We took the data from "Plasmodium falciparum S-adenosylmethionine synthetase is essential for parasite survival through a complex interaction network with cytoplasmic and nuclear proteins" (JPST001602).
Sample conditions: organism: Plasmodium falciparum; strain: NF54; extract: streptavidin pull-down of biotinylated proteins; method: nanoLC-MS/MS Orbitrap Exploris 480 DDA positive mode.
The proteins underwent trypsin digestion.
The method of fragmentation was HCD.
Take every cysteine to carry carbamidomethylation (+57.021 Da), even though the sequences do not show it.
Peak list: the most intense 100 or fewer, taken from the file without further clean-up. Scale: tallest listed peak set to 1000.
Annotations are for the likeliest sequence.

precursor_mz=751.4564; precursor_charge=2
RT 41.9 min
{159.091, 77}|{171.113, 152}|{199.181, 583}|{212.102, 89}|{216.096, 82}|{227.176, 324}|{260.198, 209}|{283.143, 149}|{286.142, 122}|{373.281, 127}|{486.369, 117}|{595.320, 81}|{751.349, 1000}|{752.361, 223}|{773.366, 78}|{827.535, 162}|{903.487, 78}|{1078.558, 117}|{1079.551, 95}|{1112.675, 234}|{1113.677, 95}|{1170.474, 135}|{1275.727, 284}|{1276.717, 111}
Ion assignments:
y2	260.198
y3	373.281
y4	486.369
y7	827.535
y10	1112.675
y11	1275.727
b2	227.176
a2	199.181
int(GI)	171.113
int(DGI)	286.142
y10 13C	1113.677
Call: LLYDGINNLIILK (confidence 0.99)
PTMs: none | Elemental formula: C71H120N16O19 | Calculated mass: 1500.8916 Da | Precursor mass error: +4.4 ppm | Explained intensity: 51% | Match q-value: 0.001 | Neutral mass: 1500.898 Da | Order not fixed by the main ion series: D4-I6, N7-L9, L12-K13